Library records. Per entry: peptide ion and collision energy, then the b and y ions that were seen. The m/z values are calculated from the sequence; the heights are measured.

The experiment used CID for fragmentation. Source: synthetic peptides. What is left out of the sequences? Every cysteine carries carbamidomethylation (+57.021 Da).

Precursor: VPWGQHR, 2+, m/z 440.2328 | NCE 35
(175.119) 4 = y1
(197.128) 4 = b2
(312.178) 2 = y2
(342.172) 21 = y5 2+
(383.208) 3 = b3
(390.699) 100 = y6 2+
(497.258) 11 = y4
(683.337) 20 = y5
(705.347) 3 = b6
(780.390) 2 = y6

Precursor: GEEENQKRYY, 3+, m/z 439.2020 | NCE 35
(187.071) 15 = b2
(500.746) 11 = y7 2+
(501.246) 5 = y3
(565.267) 100 = y8 2+

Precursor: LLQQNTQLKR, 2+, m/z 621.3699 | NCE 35
(175.119) 3 = y1
(227.175) 13 = b2
(303.214) 15 = y2
(355.234) 10 = b3
(416.298) 26 = y3
(444.257) 5 = y7 2+
(483.293) 8 = b4
(508.286) 97 = y8 2+
(544.357) 23 = y4
(564.828) 90 = y9 2+
(597.336) 8 = b5
(645.404) 33 = y5
(698.383) 5 = b6
(759.447) 72 = y6
(826.442) 5 = b7
(887.506) 100 = y7
(939.526) 10 = b8
(1015.564) 54 = y8
(1067.621) 10 = b9

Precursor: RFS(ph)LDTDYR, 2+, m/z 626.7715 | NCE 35
(304.177) 4 = b2
(338.182) 100 = y2
(453.209) 1 = y3
(539.716) 1 = b8 2+
(554.257) 9 = y4
(584.259) 1 = b4
(669.284) 3 = y5
(699.286) 6 = b5
(782.368) 7 = y6
(800.334) 2 = b6
(915.361) 46 = b7
(949.366) 3 = y7

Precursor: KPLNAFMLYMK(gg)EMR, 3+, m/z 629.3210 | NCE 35
(226.155) 3 = b2
(227.145) 2 = b4 2+
(262.663) 1 = b5 2+
(306.159) 54 = y2
(336.197) 1 = b6 2+
(339.239) 14 = b3
(401.718) 3 = b7 2+
(404.694) 56 = y5 2+
(435.202) 55 = y3
(453.282) 2 = b4
(458.260) 7 = b8 2+
(486.225) 97 = y6 2+
(524.319) 12 = b5
(539.791) 22 = b9 2+
(542.768) 38 = y7 2+
(605.312) 10 = b10 2+
(608.288) 14 = y8 2+
(671.388) 22 = b6
(677.340) 100 = y4
(681.822) 3 = y9 2+
(717.341) 8 = y10 2+
(726.381) 29 = b11 2+
(774.362) 7 = y11 2+
(790.902) 47 = b12 2+
(802.428) 51 = b7
(808.380) 95 = y5
(830.904) 12 = y12 2+
(856.422) 33 = b13 2+
(879.430) 47 = y13 2+
(915.512) 65 = b8
(971.444) 58 = y6
(1078.575) 31 = b9
(1084.528) 10 = y7
(1209.616) 10 = b10
(1215.568) 2 = y8

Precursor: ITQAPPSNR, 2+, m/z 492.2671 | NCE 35
(215.139) 4 = b2
(285.653) 9 = y5 2+
(343.198) 9 = b3
(376.194) 30 = y3
(385.201) 30 = y7 2+
(414.235) 56 = b4
(435.725) 10 = y8 2+
(473.247) 5 = y4
(511.287) 2 = b5
(570.299) 100 = y5
(641.337) 26 = y6
(769.395) 10 = y7

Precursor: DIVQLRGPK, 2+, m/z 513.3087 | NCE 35
(229.118) 26 = b2
(244.166) 4 = y2
(301.187) 14 = y3
(328.187) 9 = b3
(349.719) 9 = y6 2+
(391.730) 1 = b7 2+
(399.253) 86 = y7 2+
(440.256) 4 = b8 2+
(456.245) 100 = b4
(457.288) 18 = y4
(569.329) 3 = b5
(570.372) 32 = y5
(698.431) 45 = y6
(725.430) 13 = b6
(782.452) 8 = b7
(797.499) 32 = y7

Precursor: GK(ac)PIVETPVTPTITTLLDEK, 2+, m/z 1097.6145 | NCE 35
(391.182) 1 = y3
(438.271) 4 = b4
(504.266) 3 = y4
(537.340) 9 = b5
(617.350) 1 = y5
(666.382) 9 = b6
(718.398) 2 = y6
(738.919) 1 = b14 2+
(767.430) 21 = b7
(819.446) 8 = y7
(878.983) 1 = y16 2+
(963.551) 5 = b9
(984.051) 100 = y18 2+
(1033.578) 2 = y9
(1064.599) 10 = b10
(1069.104) 1 = y19 2+
(1130.630) 24 = y10
(1231.678) 16 = y11
(1330.746) 2 = y12
(1375.783) 3 = b13
(1427.799) 99 = y13
(1528.847) 28 = y14
(1657.889) 21 = y15
(1690.963) 1 = b16
(1756.958) 7 = y16
(1804.047) 1 = b17
(1919.074) 2 = b18
(1967.095) 3 = y18

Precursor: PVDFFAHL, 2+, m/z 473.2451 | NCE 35
(197.128) 23 = b2
(269.161) 8 = y2
(312.155) 14 = b3
(340.198) 5 = y3
(407.698) 60 = b7 2+
(424.719) 2 = y7 2+
(459.224) 5 = b4
(487.266) 7 = y4
(606.292) 2 = b5
(634.335) 15 = y5
(677.329) 7 = b6
(749.362) 100 = y6
(814.388) 3 = b7
(848.430) 10 = y7

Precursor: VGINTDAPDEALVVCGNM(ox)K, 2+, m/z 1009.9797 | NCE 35
(384.224) 2 = b4
(408.191) 1 = y3
(465.213) 6 = y4
(485.272) 2 = b5
(600.299) 8 = b6
(625.243) 33 = y5
(626.289) 5 = y11 2+
(671.336) 9 = b7
(674.815) 1 = y12 2+
(724.312) 45 = y6
(823.380) 23 = y7
(875.393) 4 = y16 2+
(883.416) 4 = b9
(931.935) 2 = y17 2+
(936.464) 14 = y8
(960.445) 2 = y18 2+
(1083.495) 4 = b11
(1136.544) 8 = y10
(1196.579) 9 = b12
(1251.571) 3 = y11
(1295.648) 21 = b13
(1348.624) 100 = y12
(1394.716) 17 = b14
(1419.661) 32 = y13
(1534.688) 12 = y14
(1554.747) 4 = b15
(1635.735) 8 = y15

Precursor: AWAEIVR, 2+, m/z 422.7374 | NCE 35
(175.119) 2 = y1
(258.124) 51 = b2
(258.661) 8 = y4 2+
(274.187) 4 = y2
(294.179) 3 = y5 2+
(329.161) 8 = b3
(387.271) 13 = y3
(458.203) 3 = b4
(516.314) 17 = y4
(571.287) 3 = b5
(587.351) 100 = y5
(670.356) 2 = b6